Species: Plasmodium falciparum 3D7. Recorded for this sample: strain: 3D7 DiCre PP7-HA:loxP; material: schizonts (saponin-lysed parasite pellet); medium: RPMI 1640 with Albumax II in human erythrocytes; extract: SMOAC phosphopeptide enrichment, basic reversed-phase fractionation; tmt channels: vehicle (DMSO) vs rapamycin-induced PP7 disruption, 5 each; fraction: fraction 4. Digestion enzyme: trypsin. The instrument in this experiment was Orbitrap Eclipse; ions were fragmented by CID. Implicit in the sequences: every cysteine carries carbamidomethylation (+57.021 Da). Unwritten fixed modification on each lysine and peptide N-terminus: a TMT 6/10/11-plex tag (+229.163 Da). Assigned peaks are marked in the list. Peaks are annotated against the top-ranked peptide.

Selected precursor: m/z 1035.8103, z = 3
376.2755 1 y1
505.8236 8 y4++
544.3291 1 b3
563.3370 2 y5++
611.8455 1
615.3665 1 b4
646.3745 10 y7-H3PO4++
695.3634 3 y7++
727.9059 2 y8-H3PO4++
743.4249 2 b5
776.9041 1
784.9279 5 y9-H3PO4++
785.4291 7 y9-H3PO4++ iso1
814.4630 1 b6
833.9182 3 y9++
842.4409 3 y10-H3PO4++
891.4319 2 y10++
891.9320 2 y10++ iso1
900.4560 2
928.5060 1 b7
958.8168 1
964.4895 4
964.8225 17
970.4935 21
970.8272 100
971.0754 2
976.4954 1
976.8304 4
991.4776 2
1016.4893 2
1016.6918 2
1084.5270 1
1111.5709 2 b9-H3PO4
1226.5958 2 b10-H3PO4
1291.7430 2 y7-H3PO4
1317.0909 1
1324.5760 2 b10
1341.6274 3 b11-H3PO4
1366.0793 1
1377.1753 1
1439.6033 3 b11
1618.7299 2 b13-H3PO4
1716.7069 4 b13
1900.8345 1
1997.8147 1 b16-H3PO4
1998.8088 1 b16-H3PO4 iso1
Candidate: SNIAQANNS(+79.97)DDNYPS(+79.97)DYNKK [almost certain, 99%]
Modifications: phosphorylation on S9 and phosphorylation on S15
Formula: C117[13C]12H202N31[15N]3O50P2
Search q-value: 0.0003
Organism: Plasmodium falciparum